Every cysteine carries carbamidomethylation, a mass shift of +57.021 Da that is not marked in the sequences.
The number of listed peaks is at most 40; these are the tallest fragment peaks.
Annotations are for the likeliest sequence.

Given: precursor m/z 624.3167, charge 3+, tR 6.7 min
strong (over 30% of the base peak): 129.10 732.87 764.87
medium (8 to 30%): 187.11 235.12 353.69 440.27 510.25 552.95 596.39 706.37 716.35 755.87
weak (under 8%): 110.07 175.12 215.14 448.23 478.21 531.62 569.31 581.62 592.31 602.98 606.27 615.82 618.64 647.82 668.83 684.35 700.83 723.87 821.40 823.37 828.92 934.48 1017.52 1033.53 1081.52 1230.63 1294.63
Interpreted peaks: 110.07 H immonium, 129.10 y1-H2O, 187.11 a2, 353.69 y5^2, 440.27 y3, 448.23 int. PHNV, 510.25 y12^3, 552.95 y13^3, 569.31 y4, 602.98 precursor-CH4SO^3, 615.82 y10-CH4SO^2, 618.64 precursor-NH3^3, 647.82 y10^2, 706.37 y5, 732.87 y12-CH4SO^2, 755.87 y12-H2O^2, 764.87 y12^2, 821.40 y6, 828.92 y13^2, 934.48 y7, 1017.52 y8-CH4SO, 1081.52 y8, 1230.63 y10-CH4SO, 1294.63 y10
Match: DVKPHNVM(+15.99)IDHEHRK, probability 0.99
Mods: oxidation on M8; Molecular formula: C79H127N27O24S; Precursor mass error: +0.8 ppm; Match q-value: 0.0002; Order taken from the database: D1-V2, P4-H5, N6-V7, H13-K15

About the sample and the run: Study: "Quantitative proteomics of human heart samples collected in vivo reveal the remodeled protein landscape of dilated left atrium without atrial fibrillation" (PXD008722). Material from Homo sapiens was analysed. Experimental condition: material: right atrium biopsy; clinical group: mitral valve regurgitation; fraction: 9. Enzyme used for proteolysis: trypsin. Acquisition: HCD on Q Exactive.